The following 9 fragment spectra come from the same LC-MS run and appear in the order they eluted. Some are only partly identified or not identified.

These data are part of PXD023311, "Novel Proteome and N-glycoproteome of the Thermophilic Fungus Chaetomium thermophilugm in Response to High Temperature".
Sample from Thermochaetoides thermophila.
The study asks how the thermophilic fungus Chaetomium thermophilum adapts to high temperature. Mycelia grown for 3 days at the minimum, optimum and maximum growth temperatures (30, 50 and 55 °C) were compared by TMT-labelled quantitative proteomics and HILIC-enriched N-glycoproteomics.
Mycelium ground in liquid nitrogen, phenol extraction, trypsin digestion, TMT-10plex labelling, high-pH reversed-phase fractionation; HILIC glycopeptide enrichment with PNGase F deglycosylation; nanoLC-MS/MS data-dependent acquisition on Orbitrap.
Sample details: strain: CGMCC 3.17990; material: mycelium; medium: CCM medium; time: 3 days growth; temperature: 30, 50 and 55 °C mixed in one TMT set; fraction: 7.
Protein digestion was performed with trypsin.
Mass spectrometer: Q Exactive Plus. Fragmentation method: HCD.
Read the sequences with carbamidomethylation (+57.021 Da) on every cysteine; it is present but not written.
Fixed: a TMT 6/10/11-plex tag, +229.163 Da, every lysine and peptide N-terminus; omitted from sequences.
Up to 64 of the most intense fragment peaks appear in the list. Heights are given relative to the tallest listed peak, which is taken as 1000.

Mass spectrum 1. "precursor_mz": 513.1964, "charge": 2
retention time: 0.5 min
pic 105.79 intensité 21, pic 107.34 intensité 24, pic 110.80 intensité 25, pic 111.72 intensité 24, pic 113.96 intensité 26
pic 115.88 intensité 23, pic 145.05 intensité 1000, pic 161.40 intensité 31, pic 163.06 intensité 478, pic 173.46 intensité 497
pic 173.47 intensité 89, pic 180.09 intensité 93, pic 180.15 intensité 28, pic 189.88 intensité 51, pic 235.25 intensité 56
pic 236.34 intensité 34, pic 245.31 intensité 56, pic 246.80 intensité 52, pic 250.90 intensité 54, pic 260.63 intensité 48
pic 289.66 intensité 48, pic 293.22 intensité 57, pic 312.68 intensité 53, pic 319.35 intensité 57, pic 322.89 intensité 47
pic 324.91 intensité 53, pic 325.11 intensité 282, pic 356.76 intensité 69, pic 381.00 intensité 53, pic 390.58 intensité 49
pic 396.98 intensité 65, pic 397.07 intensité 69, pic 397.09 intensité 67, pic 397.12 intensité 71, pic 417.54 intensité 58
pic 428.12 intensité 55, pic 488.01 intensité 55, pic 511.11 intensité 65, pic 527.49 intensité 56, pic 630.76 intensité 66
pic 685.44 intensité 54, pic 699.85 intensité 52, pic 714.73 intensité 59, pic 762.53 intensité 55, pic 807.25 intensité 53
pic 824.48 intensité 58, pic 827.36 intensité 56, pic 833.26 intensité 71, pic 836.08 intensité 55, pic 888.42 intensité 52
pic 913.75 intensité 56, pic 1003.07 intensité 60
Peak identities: no ion series assigned
Proposed peptide: unassigned

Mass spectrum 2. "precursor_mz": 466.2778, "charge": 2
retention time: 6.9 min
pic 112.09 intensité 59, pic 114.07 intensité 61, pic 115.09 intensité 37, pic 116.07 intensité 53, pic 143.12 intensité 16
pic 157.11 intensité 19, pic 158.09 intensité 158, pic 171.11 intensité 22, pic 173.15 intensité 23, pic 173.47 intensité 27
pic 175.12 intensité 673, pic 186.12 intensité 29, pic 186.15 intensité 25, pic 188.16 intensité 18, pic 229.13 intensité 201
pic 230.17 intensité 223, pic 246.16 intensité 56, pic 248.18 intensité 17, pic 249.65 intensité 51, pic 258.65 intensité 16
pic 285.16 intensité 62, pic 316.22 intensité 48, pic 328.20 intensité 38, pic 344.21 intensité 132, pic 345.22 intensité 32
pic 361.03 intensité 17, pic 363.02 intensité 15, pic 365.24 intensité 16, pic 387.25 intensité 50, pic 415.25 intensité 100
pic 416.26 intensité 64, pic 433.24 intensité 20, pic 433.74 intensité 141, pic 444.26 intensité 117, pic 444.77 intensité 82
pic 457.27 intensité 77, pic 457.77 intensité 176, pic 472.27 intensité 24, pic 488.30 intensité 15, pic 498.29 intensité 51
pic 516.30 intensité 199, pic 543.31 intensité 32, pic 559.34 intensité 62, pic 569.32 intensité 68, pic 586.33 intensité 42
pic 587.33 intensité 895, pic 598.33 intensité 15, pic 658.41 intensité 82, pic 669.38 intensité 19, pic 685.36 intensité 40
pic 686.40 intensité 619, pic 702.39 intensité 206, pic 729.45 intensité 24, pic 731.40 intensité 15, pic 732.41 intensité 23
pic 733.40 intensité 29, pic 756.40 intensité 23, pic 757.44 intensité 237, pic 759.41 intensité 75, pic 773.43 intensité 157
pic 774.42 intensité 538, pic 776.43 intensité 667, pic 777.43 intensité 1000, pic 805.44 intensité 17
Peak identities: 112.09: Imm-R-NH3, 143.12: int AV-CO, 157.11: y1-H2O+, 158.09: y1-NH3+, 171.11: int AV, 175.12: y1+, 229.13: y2-NH3+, 230.17: cleaved tag, 246.16: y2+, 316.22: a1+, 328.20: y3-NH3+, 344.21: b1+, 345.22: y3+, 387.25: a2+, 415.25: b2+, 416.26: y4+, 457.27: precursor-H2O++, 457.77: precursor-NH3++, 488.30: a3+, 498.29: b3-H2O+, 516.30: b3+, 559.34: a4+, 569.32: b4-H2O+, 587.33: b4+, 658.41: a5+, 669.38: b5-NH3+, 686.40: b5+, 729.45: a6+, 757.44: b6+
Proposed peptide: NATAVAR
Conf.: 90%
Elemental formula: C36[13C]4H71N12[15N]O12
Precursor mass error: -4.2 ppm
Species: Chaetomium thermophilum

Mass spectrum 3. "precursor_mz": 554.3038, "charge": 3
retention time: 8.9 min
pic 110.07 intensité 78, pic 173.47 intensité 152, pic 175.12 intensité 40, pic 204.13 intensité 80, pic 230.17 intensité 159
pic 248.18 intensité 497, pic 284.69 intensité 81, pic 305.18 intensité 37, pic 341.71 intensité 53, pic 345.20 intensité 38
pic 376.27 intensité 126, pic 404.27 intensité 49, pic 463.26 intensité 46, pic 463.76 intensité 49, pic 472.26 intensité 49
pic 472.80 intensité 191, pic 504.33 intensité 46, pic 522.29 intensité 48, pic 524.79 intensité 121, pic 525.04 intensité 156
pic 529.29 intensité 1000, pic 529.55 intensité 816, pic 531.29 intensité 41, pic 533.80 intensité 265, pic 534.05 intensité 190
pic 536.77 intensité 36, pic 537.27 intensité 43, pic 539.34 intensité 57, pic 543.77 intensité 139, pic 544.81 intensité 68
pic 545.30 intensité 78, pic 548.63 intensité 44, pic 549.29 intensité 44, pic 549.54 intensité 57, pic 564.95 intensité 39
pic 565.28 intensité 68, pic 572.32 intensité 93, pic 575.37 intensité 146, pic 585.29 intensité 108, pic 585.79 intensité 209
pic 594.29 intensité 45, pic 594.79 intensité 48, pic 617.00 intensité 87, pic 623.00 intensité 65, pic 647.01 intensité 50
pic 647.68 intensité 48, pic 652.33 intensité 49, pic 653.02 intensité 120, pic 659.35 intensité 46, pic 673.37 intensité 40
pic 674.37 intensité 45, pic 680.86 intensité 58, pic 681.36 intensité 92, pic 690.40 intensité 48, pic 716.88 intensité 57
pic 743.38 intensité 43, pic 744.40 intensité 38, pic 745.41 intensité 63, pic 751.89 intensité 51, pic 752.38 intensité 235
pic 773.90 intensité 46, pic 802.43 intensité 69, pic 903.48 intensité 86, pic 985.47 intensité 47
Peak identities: 230.17: cleaved tag, 376.27: y1+, 504.33: y2+, 543.77: b8++, 545.30: y7++, 548.63: precursor-NH3+++, 572.32: b4+, 575.37: y3+, 594.29: y8-NH3++, 594.79: y8-NH3++ isotope, 673.37: y4-NH3+, 690.40: y4+
Proposed peptide: GIGDRNEDAQK
Conf.: 80%
Next best: anything else (20%)

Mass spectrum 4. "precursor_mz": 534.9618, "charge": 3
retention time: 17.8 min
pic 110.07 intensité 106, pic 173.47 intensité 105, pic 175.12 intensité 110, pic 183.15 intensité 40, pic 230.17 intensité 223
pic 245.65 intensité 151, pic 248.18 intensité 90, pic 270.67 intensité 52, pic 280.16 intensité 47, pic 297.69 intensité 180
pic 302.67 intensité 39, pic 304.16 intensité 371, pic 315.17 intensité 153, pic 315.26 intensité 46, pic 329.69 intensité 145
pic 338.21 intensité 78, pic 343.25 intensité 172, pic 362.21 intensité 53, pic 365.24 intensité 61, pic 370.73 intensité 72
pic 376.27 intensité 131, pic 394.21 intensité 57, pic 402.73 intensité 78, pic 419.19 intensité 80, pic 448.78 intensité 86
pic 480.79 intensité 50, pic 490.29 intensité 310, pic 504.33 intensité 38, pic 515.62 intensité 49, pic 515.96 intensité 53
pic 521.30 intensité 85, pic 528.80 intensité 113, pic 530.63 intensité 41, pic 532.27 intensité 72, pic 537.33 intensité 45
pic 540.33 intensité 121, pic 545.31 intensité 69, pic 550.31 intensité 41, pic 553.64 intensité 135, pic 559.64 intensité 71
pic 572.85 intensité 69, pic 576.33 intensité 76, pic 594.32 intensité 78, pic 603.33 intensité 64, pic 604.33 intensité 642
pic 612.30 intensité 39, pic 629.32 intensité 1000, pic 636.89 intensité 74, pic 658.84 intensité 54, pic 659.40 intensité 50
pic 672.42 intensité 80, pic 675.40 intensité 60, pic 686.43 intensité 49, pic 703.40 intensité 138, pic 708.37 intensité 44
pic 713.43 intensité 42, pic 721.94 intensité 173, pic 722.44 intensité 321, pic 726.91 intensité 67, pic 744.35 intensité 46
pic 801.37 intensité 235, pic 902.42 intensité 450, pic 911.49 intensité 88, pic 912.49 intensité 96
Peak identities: no ion series assigned
Proposed peptide: unassigned
A peptide near this m/z would explain some peaks: IM(ox)NVTGDPIDER, 3+, precursor 535.61. Ions: 175.12: y1+, 304.16: y2+, 419.19: y3+, 490.29: b2+, 532.27: y4+, 604.33: b3+, 629.32: y5+, 703.40: b4+, 744.35: y6+, 801.37: y7+, 902.42: y8+

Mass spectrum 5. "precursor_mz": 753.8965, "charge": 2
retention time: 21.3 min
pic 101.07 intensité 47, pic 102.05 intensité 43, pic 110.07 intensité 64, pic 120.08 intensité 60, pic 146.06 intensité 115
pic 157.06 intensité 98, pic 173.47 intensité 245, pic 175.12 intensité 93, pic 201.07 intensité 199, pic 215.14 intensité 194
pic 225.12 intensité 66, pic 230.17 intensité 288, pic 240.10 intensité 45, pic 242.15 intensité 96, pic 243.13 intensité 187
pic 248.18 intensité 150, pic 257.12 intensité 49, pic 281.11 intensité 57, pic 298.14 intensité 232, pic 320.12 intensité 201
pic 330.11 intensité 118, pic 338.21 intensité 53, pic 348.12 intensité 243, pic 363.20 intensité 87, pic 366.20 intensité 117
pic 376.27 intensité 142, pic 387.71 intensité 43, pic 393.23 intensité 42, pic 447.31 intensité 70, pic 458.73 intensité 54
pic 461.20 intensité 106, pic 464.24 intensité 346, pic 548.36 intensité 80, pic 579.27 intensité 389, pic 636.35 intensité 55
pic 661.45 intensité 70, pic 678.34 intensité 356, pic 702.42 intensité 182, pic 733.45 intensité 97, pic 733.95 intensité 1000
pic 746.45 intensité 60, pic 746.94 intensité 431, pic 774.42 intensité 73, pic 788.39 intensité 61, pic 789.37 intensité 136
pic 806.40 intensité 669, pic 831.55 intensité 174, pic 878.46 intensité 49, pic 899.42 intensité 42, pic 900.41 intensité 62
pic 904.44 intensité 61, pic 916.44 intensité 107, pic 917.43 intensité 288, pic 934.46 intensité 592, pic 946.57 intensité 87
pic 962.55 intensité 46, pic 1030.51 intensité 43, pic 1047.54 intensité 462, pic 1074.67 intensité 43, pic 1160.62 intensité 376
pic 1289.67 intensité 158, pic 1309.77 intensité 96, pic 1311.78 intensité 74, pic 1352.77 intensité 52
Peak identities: no ion series assigned
Proposed peptide: no reliable match

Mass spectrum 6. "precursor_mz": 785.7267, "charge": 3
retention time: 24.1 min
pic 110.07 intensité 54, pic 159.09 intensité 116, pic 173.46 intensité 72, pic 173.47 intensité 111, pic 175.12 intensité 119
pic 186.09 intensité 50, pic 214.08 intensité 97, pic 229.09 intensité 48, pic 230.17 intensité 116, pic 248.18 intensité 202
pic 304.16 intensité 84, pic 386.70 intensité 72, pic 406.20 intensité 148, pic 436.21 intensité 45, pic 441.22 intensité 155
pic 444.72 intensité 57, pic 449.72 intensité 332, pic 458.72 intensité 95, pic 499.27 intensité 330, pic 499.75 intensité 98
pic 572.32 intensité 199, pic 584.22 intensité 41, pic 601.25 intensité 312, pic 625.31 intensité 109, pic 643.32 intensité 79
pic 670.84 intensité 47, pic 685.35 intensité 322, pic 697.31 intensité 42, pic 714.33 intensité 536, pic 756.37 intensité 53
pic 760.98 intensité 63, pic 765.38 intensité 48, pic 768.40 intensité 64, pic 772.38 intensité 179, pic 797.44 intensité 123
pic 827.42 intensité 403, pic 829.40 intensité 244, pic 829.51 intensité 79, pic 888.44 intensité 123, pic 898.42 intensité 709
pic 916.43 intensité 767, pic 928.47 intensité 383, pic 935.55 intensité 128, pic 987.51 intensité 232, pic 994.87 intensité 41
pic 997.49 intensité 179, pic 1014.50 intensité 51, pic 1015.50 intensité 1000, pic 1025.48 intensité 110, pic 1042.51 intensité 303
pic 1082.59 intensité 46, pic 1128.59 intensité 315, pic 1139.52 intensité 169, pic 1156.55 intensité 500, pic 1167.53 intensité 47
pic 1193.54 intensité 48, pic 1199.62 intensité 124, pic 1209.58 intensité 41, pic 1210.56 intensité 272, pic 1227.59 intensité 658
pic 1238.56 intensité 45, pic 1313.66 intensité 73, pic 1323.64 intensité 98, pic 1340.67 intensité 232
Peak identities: no ion series assigned
Proposed peptide: unassigned

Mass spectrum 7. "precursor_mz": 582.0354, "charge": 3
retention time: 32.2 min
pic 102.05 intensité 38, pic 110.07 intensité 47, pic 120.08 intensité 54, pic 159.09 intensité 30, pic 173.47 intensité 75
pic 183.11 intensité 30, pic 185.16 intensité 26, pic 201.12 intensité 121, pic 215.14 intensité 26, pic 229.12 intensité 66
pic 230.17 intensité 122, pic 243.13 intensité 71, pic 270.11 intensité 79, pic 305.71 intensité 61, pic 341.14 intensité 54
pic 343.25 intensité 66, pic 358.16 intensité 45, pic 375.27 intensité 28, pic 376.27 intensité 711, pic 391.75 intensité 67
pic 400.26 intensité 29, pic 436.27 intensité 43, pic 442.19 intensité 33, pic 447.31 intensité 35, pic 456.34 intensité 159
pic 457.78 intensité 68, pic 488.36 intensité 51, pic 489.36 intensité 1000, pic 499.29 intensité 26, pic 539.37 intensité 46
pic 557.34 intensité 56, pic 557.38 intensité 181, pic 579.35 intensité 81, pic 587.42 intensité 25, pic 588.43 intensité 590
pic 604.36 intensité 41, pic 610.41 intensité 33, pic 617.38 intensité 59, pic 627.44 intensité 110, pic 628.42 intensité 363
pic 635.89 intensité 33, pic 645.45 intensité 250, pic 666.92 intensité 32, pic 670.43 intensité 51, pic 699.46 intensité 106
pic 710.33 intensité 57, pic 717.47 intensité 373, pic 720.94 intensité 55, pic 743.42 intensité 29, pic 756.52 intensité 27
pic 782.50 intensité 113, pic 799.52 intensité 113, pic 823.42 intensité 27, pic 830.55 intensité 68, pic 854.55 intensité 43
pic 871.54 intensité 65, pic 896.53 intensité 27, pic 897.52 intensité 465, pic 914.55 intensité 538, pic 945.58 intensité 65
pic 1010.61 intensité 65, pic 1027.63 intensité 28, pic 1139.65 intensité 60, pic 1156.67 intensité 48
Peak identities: no ion series assigned
Proposed peptide: not identified

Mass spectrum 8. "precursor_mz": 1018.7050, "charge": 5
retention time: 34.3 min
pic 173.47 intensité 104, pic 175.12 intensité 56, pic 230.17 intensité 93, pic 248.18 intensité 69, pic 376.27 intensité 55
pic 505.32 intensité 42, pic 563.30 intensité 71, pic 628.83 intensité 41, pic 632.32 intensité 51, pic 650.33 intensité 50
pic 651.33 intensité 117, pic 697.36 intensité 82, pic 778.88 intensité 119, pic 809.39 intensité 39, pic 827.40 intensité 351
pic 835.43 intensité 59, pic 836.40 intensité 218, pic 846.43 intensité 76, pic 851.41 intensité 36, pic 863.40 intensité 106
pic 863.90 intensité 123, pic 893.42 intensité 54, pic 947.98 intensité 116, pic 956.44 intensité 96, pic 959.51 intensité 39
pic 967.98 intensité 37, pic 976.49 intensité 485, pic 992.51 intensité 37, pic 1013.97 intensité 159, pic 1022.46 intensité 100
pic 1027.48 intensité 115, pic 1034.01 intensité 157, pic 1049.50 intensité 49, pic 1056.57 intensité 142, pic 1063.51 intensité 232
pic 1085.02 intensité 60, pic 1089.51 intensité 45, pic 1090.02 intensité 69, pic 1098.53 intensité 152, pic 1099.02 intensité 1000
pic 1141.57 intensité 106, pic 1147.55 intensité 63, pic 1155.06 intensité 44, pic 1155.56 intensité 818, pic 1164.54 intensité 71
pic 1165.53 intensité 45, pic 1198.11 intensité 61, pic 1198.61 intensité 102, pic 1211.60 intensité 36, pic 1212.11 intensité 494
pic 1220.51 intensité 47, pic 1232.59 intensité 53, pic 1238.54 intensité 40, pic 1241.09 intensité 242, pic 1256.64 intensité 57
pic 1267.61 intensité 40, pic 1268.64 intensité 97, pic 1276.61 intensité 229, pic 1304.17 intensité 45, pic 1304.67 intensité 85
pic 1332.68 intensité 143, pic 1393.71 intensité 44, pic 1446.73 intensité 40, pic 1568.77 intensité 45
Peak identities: no ion series assigned
Proposed peptide: unidentified

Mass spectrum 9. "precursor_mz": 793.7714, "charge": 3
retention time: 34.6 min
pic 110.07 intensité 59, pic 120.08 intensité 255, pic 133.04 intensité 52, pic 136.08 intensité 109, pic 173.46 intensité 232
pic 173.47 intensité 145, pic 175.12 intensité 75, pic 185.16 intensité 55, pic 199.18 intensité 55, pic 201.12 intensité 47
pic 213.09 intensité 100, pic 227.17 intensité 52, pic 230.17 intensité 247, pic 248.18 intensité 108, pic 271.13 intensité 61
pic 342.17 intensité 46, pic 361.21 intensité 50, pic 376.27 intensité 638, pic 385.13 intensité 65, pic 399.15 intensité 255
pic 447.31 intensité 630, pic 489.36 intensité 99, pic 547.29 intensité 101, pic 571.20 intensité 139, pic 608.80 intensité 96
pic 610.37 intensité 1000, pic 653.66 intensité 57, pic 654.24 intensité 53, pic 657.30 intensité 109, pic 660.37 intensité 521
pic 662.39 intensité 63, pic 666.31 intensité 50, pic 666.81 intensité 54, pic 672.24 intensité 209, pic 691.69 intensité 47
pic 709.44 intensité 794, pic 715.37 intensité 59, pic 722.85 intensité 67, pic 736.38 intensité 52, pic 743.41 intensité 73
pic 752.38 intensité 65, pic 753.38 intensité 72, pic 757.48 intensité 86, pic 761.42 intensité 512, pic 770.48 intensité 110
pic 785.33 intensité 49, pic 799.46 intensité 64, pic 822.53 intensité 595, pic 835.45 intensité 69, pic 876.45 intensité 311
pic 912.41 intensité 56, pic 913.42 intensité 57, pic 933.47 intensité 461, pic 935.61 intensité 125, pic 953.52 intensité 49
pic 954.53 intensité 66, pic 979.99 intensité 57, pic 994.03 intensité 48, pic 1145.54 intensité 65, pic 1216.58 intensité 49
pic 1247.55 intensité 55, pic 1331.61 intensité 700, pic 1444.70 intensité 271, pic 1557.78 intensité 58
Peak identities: no ion series assigned
Proposed peptide: unassigned